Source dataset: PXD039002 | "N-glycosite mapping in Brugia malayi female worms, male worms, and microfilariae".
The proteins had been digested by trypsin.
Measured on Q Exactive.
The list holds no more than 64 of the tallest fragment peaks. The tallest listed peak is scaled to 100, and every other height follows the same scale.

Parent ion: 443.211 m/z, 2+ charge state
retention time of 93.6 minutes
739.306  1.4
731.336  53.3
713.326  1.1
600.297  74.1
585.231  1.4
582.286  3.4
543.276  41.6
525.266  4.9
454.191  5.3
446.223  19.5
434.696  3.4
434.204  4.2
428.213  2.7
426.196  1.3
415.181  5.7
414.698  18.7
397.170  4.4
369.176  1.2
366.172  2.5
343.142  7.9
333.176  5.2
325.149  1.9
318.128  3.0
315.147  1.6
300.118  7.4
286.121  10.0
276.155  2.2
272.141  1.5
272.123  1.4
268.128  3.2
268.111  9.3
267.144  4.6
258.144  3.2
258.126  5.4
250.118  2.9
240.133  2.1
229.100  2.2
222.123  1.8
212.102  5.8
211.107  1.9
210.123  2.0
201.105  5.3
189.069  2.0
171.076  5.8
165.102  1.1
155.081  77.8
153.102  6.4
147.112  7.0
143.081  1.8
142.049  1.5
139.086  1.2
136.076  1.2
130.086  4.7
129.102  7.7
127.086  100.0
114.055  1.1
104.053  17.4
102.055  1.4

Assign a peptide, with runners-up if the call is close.
GPMGPP(+15.99)GEK (99%)

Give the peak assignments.
a2 at 127.086, b2 at 155.081, y6 at 600.297, y7 at 731.336, y5 at 543.276, y4 at 446.223, y8^2 at 414.698, immonium M at 104.053, b3 at 286.121, b3-18 at 268.111, b4 at 343.142, y1-18 at 129.102, P(+15.99)GE internal at 300.118, y1 at 147.112, P(+15.99)G internal at 171.076, a3 at 258.126, PM-28 internal at 201.105, y3 at 333.176, y5-18 at 525.266, y1-17 at 130.086, PP(+15.99)GE internal at 397.170, parent-18^2 at 434.204, parent-17^2 at 434.696, y6-18 at 582.286, y2-18 at 258.144, GPP(+15.99) internal at 268.128, y4-18 at 428.213, y7^2 at 366.172, PM internal at 229.100, y2 at 276.155, MG internal at 189.069, PP(+15.99) internal at 211.107, GPP(+15.99)G internal at 325.149, P(+15.99)G-28 internal at 143.081, a4 at 315.147, y5^2 at 272.141, immonium E at 102.055, b8 at 739.306, y7-18 at 713.326

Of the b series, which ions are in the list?
b2, b3, b4 and b8.

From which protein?
Bm9941 (Bm9941, A0A1I9G2C4), residues 142 to 150.

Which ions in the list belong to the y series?
y1, y2, y3, y4, y5, y6, y7 and y8.